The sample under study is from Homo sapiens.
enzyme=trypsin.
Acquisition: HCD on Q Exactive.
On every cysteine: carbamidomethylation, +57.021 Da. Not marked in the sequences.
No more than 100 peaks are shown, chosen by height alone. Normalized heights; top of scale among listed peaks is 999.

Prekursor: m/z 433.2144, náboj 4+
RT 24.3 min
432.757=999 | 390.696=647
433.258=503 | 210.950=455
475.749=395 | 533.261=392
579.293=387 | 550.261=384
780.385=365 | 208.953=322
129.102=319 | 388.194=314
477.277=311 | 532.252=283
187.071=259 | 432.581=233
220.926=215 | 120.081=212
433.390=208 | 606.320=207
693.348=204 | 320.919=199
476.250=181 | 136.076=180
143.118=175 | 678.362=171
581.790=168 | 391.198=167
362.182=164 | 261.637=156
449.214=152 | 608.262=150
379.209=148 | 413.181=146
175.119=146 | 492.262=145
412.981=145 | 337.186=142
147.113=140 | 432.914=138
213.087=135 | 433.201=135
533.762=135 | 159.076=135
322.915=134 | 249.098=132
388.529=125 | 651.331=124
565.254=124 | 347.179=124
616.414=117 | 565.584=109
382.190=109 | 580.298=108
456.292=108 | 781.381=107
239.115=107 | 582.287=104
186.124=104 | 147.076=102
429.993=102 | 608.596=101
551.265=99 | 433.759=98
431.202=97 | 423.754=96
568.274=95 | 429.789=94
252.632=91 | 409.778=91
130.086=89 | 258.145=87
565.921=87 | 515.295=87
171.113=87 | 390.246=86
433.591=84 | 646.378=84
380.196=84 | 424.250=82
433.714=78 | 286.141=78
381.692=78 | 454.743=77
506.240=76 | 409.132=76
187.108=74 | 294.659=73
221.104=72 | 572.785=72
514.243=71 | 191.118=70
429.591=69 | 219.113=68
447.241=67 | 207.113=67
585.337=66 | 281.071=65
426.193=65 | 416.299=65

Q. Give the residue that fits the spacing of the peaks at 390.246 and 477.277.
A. A gap of 87.031 fits serine (S), residue mass 87.032.

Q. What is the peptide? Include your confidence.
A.
1. ELHSTPN[Deamidated]GLSSESSRK (firm, 99%)

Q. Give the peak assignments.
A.
y7++	390.70
y9++	475.75
y10++	533.26
b5-H2O	550.26
y7	780.39
y1-H2O	129.10
y11+++	388.19
y4	477.28
y5	606.32
y6	693.35
y9++ iso1	476.25
y11++	581.79
y7++ iso1	391.20
b3-H2O	362.18
b4-H2O	449.21
y1	147.11
y10++ iso1	533.76
y11+++ iso1	388.53
y6++	347.18
y11++ iso1	582.29
b5-H2O iso1	551.27
b5	568.27
y1-NH3	130.09
GLS internal	258.15
y3	390.25
b3	380.20
STP internal	286.14
y7-H2O++	381.69
y5-H2O++	294.66
y11-H2O++	572.79
y8++	447.24

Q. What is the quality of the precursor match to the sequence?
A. A theoretical m/z of 433.2142 puts the error at +0.4 ppm.

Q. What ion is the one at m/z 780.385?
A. m/z 780.385 is due to y7, that is, the last 7 residues (SSESSRK), charge 1+.